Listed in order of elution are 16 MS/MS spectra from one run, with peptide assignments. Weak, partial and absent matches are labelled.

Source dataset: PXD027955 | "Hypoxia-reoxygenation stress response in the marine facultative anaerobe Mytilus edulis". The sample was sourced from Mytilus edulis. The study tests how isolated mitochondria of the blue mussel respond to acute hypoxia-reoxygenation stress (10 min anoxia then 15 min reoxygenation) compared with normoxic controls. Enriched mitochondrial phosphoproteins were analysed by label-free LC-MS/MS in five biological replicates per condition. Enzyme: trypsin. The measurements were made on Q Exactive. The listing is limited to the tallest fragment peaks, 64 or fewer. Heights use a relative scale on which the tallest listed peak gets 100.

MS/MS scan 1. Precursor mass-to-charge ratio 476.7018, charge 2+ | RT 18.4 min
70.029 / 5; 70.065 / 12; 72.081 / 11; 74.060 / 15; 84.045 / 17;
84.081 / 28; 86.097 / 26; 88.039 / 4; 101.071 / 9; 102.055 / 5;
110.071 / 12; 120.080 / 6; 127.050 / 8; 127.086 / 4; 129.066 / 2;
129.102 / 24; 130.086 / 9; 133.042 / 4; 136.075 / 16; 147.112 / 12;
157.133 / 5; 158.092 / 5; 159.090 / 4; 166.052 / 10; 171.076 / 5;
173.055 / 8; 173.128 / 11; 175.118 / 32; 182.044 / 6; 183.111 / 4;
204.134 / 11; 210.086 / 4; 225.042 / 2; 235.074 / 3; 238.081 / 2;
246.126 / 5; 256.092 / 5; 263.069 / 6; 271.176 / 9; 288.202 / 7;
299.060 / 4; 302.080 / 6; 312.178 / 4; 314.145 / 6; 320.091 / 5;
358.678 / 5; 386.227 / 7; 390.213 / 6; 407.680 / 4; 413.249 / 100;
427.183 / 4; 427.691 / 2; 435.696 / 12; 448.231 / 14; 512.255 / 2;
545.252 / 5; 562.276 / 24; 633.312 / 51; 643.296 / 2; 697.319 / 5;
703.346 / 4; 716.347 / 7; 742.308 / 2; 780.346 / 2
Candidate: GN(deam)M(ox)ANC(cam)IR
Estimated probability: 0.98
Annotation:
633.312  y5+
175.118  y1+
86.097  imm L/I
562.276  y4+
448.231  y3+
271.176  y2-NH3+
173.055  b2+
288.202  y2+
716.347  y6-CH4SO+
302.080  b3-H2O+
320.091  b3+
158.092  y1-NH3+
545.252  y4-NH3+
256.092  b3-CH4SO+
133.042  imm C(cam)
780.346  y6+

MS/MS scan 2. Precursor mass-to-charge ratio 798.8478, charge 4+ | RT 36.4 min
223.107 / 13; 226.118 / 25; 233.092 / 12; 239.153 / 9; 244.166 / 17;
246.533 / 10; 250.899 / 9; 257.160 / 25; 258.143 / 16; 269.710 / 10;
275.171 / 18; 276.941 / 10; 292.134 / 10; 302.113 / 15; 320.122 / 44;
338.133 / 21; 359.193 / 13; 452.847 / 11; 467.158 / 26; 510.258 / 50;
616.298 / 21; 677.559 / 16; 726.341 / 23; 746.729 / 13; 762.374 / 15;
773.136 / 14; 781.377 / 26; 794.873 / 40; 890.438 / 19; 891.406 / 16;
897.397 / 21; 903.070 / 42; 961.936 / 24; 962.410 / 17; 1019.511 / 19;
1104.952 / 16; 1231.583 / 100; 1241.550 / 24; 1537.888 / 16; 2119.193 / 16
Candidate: YSSM(ox)PQTNNTEGYNHGYPDEKDRTDQK at M+1
Estimated probability: 0.85
Annotation:
1231.583  y10+
510.258  y8++
320.122  b3-H2O+
903.070  y23+++
794.873  y13++
467.158  b4-H2O+
226.118  internal PQ
257.160  y2-H2O+
961.936  y16++
1241.550  y21++
726.341  y12++
616.298  y10++
338.133  b3+
1019.511  y8+
275.171  y2+
258.143  y2-NH3+
762.374  y6+
223.107  a2+
233.092  b2-H2O+

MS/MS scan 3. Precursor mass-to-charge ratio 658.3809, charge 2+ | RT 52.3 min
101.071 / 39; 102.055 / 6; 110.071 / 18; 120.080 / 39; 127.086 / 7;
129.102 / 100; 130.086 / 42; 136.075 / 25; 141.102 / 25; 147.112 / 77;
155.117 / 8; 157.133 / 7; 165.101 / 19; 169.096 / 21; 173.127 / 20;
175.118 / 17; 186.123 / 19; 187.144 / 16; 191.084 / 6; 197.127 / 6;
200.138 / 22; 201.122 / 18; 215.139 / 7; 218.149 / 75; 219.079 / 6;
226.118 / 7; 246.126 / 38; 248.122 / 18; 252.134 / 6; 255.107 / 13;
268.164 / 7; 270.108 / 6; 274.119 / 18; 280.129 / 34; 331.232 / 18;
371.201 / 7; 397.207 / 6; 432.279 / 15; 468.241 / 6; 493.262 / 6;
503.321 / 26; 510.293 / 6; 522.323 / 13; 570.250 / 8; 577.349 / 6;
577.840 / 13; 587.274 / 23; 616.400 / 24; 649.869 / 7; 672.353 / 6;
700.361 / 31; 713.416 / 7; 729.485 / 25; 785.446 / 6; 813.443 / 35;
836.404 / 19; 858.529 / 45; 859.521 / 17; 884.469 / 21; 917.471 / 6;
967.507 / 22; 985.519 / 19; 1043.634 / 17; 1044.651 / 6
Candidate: GSQK(cam)ELLATIAK
Estimated probability: 0.75
Annotation:
129.102  y1-H2O+
147.112  y1+
218.149  y2+
858.529  y8+
130.086  y1-NH3+
101.071  imm Q
813.443  b7+
700.361  b6+
503.321  y5+
729.485  y7+
616.400  y6+
587.274  b5+
200.138  y2-H2O+
967.507  b9-H2O+
884.469  b8+
985.519  b9+
201.122  y2-NH3+
331.232  y3+
1043.634  y9+
187.144  internal TI-CO
432.279  y4+
577.840  y10-NH3++
522.323  y9++
255.107  b3-H2O+
570.250  b5-NH3+
649.869  prec-NH3++
215.139  internal TI
102.055  imm E
785.446  a7+
197.127  internal TI-H2O
577.349  y10-H2O++
493.262  b9++

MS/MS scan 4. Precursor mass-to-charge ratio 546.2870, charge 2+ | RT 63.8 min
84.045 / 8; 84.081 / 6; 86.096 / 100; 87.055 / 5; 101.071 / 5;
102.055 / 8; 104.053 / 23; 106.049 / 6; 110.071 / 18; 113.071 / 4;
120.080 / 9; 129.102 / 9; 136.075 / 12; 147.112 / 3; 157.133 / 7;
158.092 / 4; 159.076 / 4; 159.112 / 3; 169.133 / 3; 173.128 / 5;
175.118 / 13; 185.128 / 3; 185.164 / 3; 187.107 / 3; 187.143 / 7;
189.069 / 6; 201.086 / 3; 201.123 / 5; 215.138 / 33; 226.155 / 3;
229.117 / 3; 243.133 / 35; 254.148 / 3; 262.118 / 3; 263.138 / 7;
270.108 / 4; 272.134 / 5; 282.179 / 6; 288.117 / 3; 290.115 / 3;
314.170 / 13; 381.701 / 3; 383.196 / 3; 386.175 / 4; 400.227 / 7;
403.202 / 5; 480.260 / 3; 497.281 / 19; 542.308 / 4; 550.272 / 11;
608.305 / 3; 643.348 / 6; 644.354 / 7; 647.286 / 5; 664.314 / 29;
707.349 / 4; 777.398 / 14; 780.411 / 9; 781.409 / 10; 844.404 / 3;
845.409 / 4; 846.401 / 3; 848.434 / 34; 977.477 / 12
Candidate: IEAINFNNR at M+1
Estimated probability: 0.99
Annotation:
86.096  imm L/I
243.133  b2+
848.434  y7+
215.138  a2+
664.314  y5+
777.398  y6+
175.118  y1+
314.170  b3+
977.477  y8+
550.272  y4+
120.080  imm F
102.055  imm E
84.045  imm E-H2O
157.133  internal AI-CO
647.286  y5-NH3+
403.202  y3+
87.055  imm N
272.134  y2-NH3+
386.175  y3-NH3+
158.092  y1-NH3+
201.086  internal EA
262.118  internal NF
185.128  internal AI

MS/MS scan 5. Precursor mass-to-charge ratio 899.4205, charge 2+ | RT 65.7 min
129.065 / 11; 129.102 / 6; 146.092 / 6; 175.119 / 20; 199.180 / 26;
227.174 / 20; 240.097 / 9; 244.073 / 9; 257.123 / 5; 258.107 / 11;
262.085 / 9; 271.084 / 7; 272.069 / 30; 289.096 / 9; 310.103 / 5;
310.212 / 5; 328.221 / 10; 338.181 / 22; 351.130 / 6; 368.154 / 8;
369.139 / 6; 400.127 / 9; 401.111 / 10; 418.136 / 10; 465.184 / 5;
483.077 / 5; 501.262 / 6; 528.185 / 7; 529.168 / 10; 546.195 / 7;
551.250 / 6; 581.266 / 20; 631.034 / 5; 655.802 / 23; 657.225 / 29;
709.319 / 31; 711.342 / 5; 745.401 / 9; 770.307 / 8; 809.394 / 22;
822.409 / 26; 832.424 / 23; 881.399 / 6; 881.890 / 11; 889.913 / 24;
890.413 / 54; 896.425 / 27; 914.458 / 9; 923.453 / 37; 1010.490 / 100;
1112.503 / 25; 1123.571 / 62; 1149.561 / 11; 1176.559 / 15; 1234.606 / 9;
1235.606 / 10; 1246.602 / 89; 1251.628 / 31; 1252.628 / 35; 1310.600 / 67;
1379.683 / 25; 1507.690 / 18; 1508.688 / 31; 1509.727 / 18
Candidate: QC(cam)EQQLSTLQNEYR at M+1
Estimated probability: 0.99
Annotation:
1010.490  y8+
1123.571  y9+
890.413  prec-H2O++ isotope
923.453  y7+
1252.628  y10+ isotope
1251.628  y10+
709.319  y5+
272.069  b2-NH3+
657.225  b5-NH3+
822.409  y6+
1379.683  y11+
889.913  prec-H2O++
338.181  y2+
581.266  y4+
175.119  y1+
258.107  internal EQ
529.168  b4-NH3+
1235.606  y10-NH3+ isotope
401.111  b3-NH3+
418.136  b3+
240.097  internal EQ-H2O
1234.606  y10-NH3+
289.096  b2+
400.127  b3-H2O+
770.307  b6-NH3+
528.185  b4-H2O+
546.195  b4+
271.084  b2-H2O+
257.123  internal QQ

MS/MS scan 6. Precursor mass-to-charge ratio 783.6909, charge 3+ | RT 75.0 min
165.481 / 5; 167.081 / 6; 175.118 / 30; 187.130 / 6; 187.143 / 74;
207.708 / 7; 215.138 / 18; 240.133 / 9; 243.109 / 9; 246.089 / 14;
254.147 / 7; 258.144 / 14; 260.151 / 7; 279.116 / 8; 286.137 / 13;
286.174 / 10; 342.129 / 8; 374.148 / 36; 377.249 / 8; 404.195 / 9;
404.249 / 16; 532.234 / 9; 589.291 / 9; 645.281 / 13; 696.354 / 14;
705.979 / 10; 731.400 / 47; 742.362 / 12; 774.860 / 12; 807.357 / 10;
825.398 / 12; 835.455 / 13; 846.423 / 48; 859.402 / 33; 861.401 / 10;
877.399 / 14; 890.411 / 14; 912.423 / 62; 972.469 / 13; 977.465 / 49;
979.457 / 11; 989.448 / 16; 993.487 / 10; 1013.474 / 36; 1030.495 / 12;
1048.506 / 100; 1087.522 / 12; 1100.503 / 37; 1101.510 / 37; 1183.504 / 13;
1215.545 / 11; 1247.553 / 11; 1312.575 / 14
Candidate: MNQIKDEIEM(ox)STSEYEKEK at M+1
Estimated probability: 0.99
Annotation:
912.423  y7+
1101.510  b9+
1100.503  y9+
1013.474  y8+
374.148  b3+
859.402  b7+
404.249  y3+
246.089  b2+
258.144  y2-H2O+
696.354  y5+
972.469  b8+
825.398  y6+
979.457  y16-NH3++
1247.553  y10+
404.195  y6-H2O++

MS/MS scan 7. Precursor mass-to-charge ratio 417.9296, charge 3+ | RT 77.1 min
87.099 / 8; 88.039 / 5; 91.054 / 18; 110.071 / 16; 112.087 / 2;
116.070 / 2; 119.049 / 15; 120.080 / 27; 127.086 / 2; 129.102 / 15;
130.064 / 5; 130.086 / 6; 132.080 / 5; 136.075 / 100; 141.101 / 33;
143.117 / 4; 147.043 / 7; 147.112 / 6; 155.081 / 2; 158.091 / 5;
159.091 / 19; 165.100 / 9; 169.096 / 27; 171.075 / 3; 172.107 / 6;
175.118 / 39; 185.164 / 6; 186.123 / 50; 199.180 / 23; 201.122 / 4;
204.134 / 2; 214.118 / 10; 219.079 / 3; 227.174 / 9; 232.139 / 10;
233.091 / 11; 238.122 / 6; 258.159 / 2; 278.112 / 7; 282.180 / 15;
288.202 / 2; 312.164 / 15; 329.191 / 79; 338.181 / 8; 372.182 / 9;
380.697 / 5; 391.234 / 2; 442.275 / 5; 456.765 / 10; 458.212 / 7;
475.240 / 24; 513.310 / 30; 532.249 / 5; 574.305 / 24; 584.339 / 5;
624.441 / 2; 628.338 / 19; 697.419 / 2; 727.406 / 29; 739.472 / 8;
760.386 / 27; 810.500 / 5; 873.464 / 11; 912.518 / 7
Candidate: LLIK(cam)VDAIPGR
Estimated probability: 0.90
Annotation:
329.191  y3+
175.118  y1+
513.310  y5+
727.406  y7+
199.180  a2+
628.338  y6+
312.164  y3-NH3+
282.180  internal AIP
456.765  y8++
232.139  y2+
227.174  b2+
165.100  y3++
739.472  b6+
912.518  y8+
158.091  y1-NH3+
442.275  y4+
810.500  b7+
88.039  imm D
624.441  b5+
112.087  imm R-NH3

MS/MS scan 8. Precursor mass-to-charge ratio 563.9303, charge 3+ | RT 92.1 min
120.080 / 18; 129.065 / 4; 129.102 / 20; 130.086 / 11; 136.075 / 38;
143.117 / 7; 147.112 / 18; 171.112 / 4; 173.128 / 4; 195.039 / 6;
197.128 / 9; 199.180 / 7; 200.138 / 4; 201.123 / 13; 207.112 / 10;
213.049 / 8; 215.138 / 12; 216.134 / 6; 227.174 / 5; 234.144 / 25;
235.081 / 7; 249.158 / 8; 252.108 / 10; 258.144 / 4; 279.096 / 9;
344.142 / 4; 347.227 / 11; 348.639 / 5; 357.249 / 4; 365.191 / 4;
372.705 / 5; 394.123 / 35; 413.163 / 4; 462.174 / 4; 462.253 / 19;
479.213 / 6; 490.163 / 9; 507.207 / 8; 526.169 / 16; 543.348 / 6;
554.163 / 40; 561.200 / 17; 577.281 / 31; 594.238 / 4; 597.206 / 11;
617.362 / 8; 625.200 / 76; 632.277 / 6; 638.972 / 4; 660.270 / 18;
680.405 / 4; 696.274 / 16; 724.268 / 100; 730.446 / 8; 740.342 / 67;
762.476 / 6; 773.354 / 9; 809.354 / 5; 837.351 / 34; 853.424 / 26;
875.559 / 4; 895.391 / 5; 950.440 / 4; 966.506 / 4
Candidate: DN(-nh3)GM(ox)HAVIIYDDLSK
Estimated probability: 0.70
Annotation:
724.268  b7+
625.200  b6+
740.342  y6+
554.163  b5+
136.075  imm Y
394.123  internal YDD
837.351  b8+
577.281  y5+
853.424  y7+
234.144  y2+
129.102  y1-H2O+
462.253  y4+
660.270  b7-CH4SO+
147.112  y1+
561.200  b6-CH4SO+
696.274  a7+
526.169  a5+
201.123  internal LS
347.227  y3+
597.206  a6+
130.086  y1-NH3+
490.163  b5-CH4SO+
279.096  internal YD
773.354  b8-CH4SO+
507.207  internal IYDD
213.049  b2+
143.117  internal AV-CO
199.180  internal II-CO
216.134  y2-H2O+
195.039  b2-H2O+
809.354  a8+
227.174  internal II
966.506  y8+
173.128  internal LS-CO
950.440  b9+
344.142  internal DDL
171.112  internal AV

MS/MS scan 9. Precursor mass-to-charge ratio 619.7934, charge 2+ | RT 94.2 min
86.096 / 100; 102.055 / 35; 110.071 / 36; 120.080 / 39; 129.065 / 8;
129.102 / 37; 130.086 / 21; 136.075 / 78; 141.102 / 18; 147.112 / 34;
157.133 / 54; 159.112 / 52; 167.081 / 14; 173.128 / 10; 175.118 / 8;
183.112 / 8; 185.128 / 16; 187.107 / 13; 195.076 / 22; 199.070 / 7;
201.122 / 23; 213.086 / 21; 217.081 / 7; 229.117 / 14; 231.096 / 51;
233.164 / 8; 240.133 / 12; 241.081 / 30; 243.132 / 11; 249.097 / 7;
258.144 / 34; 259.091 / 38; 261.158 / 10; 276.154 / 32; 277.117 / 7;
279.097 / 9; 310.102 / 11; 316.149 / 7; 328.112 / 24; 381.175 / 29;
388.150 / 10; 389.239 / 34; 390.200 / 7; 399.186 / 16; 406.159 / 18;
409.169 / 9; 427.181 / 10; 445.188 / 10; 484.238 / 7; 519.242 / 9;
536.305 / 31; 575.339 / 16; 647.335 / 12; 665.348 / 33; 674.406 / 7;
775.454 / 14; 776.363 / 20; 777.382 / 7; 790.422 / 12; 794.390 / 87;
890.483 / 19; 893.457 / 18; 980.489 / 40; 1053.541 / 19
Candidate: unknown

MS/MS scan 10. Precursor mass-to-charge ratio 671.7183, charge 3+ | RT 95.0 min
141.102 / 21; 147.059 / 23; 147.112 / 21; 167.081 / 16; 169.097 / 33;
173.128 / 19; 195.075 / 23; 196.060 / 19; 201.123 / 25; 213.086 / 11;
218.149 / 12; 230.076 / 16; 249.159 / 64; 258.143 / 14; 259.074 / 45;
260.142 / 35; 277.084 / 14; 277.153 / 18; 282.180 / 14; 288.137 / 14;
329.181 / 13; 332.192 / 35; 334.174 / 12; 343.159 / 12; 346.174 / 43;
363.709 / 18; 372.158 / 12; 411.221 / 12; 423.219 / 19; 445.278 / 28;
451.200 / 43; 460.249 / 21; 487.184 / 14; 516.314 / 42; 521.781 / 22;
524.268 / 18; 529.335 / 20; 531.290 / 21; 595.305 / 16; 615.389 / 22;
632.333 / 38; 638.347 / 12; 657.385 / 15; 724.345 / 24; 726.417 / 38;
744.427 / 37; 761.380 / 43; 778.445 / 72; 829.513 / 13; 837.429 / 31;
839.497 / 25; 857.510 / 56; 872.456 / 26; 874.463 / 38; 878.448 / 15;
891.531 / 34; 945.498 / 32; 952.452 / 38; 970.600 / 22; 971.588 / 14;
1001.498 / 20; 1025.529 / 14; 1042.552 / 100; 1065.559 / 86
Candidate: KISSIQSIIPALETANQAK at M+1
Estimated probability: 0.99
Annotation:
1042.552  y10+
857.510  b8+
761.380  y7+
874.463  y8+
632.333  y6+
726.417  b7-H2O+
744.427  b7+
945.498  y9+
201.123  y2-NH3+
839.497  b8-H2O+
970.600  b9+
521.781  y10++
460.249  y4+
147.112  y1+
531.290  y5+
529.335  b5+
363.709  b7-H2O++
657.385  b6+
1025.529  y10-NH3+
282.180  internal IPA
829.513  a8+
329.181  y3-NH3+
218.149  y2+
411.221  internal PALE

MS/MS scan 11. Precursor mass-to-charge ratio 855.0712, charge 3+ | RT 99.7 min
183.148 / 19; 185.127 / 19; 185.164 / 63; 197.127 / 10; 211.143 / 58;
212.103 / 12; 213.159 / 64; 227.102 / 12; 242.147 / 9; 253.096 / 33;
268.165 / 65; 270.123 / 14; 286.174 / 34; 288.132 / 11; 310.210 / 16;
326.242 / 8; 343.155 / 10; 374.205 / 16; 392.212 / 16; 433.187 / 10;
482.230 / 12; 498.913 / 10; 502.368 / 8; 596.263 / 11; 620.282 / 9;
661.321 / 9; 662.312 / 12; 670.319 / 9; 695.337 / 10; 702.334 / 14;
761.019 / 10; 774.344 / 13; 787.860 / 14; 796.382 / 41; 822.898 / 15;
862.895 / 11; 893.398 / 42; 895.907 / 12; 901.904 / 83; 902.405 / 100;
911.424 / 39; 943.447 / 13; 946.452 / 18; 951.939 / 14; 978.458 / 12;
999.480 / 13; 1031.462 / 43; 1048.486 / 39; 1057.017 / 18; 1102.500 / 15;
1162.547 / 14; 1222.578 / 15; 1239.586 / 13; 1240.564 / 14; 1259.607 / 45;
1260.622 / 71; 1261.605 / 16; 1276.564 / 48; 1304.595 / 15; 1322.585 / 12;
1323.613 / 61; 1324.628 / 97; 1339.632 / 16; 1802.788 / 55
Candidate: WTYPLVPDNSINNHDNSLSYGR at M+1
Estimated probability: 0.90
Annotation:
902.405  y16++ isotope
901.904  y16++
1802.788  y16+
1276.564  y11+
1031.462  y9-NH3+
893.398  y8-H2O+
796.382  y7+
911.424  y8+
1048.486  y9+
310.210  internal PLV
374.205  internal YPL
270.123  b2-H2O+
999.480  y18-NH3++
482.230  y4+
288.132  b2+
695.337  y12++
433.187  b3-H2O+

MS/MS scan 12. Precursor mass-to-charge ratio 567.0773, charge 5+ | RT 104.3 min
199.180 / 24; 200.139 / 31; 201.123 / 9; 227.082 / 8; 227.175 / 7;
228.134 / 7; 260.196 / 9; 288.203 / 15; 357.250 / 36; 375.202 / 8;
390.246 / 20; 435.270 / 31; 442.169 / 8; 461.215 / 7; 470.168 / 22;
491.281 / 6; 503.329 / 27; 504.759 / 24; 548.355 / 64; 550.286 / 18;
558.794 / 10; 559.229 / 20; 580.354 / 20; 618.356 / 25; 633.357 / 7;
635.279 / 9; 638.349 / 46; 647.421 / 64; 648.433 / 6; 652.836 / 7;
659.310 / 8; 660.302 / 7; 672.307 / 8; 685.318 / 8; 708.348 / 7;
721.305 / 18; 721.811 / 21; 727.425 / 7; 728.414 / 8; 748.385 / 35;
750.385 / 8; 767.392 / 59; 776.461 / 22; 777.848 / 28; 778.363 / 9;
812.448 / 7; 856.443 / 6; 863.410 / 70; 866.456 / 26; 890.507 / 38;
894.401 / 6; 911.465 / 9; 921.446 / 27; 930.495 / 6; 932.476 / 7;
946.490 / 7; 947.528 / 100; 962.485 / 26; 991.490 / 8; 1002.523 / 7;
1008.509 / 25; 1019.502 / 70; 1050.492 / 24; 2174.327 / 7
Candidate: ISNTLMHVFHSDGDLIEGDMDLSKR at M+1
Estimated probability: 0.90
Annotation:
777.848  b14++
503.329  y4+
921.446  y8+
618.356  y5+
1050.492  y9+
390.246  y3+
201.123  b2+
375.202  y6++

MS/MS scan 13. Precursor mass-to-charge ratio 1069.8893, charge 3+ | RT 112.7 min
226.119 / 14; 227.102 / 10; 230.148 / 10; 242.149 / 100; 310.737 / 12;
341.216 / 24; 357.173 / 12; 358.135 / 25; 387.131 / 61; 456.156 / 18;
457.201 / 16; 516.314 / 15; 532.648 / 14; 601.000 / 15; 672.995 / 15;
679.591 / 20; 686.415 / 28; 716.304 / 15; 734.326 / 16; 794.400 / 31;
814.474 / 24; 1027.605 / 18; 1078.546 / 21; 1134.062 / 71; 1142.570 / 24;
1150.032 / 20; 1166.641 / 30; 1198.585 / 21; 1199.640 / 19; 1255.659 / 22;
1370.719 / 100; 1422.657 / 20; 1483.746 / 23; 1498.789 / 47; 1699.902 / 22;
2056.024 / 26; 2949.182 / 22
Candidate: IQVNDQIIQVDN(deam)QSLQGFTNHQAVEVLR
Estimated probability: 0.55
Could also be: IQVNDQIIQVDNQ(deam)SLQGFTNHQAVEVLR (0.15); IQVNDQIIQ(deam)VDNQSLQGFTNHQAVEVLR (0.10)
Annotation (best match):
242.149  b2+
1370.719  y12+
1134.062  y20-NH3++
1498.789  y13+
794.400  b7-NH3+
1166.641  y10+
686.415  y6+
358.135  internal NDQ
814.474  y7+
1142.570  y20++
341.216  b3+
1483.746  y26++
1255.659  y22++
1078.546  y19++
516.314  y4+

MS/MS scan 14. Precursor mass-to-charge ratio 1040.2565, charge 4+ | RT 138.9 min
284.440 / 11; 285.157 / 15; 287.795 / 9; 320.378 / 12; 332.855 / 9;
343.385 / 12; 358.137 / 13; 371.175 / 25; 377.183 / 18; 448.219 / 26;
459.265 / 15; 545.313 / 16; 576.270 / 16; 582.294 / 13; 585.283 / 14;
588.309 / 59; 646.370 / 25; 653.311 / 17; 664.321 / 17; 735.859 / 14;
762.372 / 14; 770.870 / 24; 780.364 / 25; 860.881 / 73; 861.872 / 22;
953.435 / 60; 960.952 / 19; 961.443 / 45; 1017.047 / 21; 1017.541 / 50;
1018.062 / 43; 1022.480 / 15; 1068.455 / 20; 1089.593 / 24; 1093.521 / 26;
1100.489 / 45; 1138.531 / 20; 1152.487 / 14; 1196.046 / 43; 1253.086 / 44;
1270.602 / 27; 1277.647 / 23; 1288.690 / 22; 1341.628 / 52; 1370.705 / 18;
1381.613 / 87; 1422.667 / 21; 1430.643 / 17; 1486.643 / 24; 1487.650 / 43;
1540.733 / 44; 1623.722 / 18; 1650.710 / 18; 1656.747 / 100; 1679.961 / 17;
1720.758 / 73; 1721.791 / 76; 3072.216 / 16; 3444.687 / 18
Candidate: AAAYALETGDHGLAQAIIDGANISLPHGTLM(ox)DSYDELGNR at M+1
Estimated probability: 0.90
Annotation:
1656.747  y15-CH4SO+
860.881  y15++
1720.758  y15+
953.435  y8+
588.309  y5+
1341.628  b14+
1100.489  b11+
1540.733  b16+
1487.650  y13+ isotope
1196.046  y22++
1270.602  b13+
448.219  b5+
1486.643  y13+
770.870  b16++
1138.531  y21++
1068.455  y9+
377.183  b4+
285.157  internal LGN
459.265  y4+
358.137  internal DGAN

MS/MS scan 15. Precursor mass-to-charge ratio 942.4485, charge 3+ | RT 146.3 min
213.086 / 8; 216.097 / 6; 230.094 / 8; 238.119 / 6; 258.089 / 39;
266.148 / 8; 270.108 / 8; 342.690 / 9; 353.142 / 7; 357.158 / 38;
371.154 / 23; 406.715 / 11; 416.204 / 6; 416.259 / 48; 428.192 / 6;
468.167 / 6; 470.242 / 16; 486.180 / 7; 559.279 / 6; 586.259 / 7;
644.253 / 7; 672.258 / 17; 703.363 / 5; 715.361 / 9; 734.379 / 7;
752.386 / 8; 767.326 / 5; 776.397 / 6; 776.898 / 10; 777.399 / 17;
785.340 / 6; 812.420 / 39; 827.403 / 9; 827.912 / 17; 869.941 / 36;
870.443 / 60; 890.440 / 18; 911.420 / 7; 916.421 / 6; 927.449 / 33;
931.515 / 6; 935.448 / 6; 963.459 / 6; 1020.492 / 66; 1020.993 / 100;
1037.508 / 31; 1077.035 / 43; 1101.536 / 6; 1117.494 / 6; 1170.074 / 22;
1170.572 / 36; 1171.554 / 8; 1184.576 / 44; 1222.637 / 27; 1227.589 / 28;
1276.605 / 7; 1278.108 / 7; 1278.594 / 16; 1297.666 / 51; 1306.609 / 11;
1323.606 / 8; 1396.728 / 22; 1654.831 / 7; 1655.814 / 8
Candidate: DPGTDWIWDWSSRPEALPPSDLGAR at M+1
Estimated probability: 0.99
Annotation:
1020.993  y18++ isotope
1020.492  y18++
870.443  y16++ isotope
416.259  y4+
1077.035  y19++
812.420  y8+
1170.572  y20++ isotope
869.941  y16++
927.449  y17++
1227.589  y21++
1222.637  y12+
371.154  b4+
1170.074  y20++
777.399  y15++ isotope
672.258  b6+
406.715  y8++
1306.609  y23++
776.898  y15++
715.361  y7+
213.086  b2+
266.148  y5++
270.108  b3+
353.142  b4-H2O+
486.180  b5+
1278.108  y22++
785.340  b7+
468.167  b5-H2O+
767.326  b7-H2O+

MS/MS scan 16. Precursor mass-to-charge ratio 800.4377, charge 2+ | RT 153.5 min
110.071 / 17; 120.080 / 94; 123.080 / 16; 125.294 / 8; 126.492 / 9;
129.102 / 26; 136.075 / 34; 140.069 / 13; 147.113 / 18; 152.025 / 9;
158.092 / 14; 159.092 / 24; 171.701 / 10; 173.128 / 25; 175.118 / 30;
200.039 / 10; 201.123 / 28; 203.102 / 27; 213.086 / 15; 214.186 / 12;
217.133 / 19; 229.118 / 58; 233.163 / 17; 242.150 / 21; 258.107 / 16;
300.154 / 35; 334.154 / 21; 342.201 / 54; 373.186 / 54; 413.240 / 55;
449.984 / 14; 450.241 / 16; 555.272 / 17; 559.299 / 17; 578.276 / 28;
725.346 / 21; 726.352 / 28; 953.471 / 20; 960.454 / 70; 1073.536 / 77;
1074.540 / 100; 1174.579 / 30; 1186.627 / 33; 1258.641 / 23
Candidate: LDLAILSFFEQFR at M+1
Estimated probability: 0.99
Annotation:
1074.540  y8+ isotope
120.080  imm F
1073.536  y8+
960.454  y7+
229.118  b2+
413.240  b4+
342.201  b3+
300.154  internal DLA
1186.627  y9+
175.118  y1+
726.352  y5+
201.123  a2+
258.107  internal EQ
450.241  y3+
158.092  y1-NH3+